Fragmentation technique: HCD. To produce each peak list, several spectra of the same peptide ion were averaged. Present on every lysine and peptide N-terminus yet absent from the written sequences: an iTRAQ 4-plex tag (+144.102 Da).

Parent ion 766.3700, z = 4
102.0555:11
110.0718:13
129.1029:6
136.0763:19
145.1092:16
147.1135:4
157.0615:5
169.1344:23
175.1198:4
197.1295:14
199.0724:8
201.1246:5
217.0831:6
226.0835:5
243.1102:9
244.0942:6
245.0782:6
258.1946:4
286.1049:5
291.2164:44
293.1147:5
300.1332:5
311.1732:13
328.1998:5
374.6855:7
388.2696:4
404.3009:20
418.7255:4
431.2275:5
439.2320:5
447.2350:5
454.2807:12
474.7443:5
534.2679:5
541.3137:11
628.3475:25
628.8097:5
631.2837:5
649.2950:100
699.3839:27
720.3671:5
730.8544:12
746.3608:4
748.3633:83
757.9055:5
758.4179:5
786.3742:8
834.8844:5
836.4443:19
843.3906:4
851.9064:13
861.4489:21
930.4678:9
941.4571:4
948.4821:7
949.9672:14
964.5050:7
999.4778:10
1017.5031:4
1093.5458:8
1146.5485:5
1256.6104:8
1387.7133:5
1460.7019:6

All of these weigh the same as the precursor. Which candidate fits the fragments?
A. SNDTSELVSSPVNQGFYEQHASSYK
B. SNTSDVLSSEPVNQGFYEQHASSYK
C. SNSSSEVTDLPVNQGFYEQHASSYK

Select B (SNTSDVLSSEPVNQGFYEQHASSYK). The number of matched b and y ions is 16 for A, 21 for B and 15 for C.

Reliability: confident, 99%
What each peak is: 649.2950: b(5), 748.3633: b(6), 291.2164: y(1), 699.3839: y(5), 628.3475: y(4), 169.1344: int(PV-CO), 861.4489: b(7), 836.4443: y(6), 136.0763: Imm-Y, 145.1092: cleaved tag, 949.9672: y(15)++, 197.1295: int(PV), 110.0718: Imm-H, 311.1732: int(PVN), 851.9064: y(13)++, 454.2807: y(2), 730.8544: y(11)++, 102.0555: Imm-E, 541.3137: y(3), 930.4678: b(8)-H2O, 243.1102: int(NQ), 1256.6104: y(9), 786.3742: y(12)-NH3++, 1093.5458: y(8), 199.0724: int(SE-H2O), 964.5050: y(7), 948.4821: b(8), 217.0831: int(SE), 1460.7019: y(11), 293.1147: int(YE), 628.8097: y(9)++, 439.2320: int(PVNQ), 631.2837: b(5)-H2O, 1146.5485: b(10)-H2O, 534.2679: b(4), 720.3671: a(6), 447.2350: b(3), 201.1246: int(LS), 300.1332: int(NQG), 1017.5031: b(9)-H2O, 843.3906: y(13)-NH3++, 418.7255: y(6)++, 941.4571: y(15)-NH3++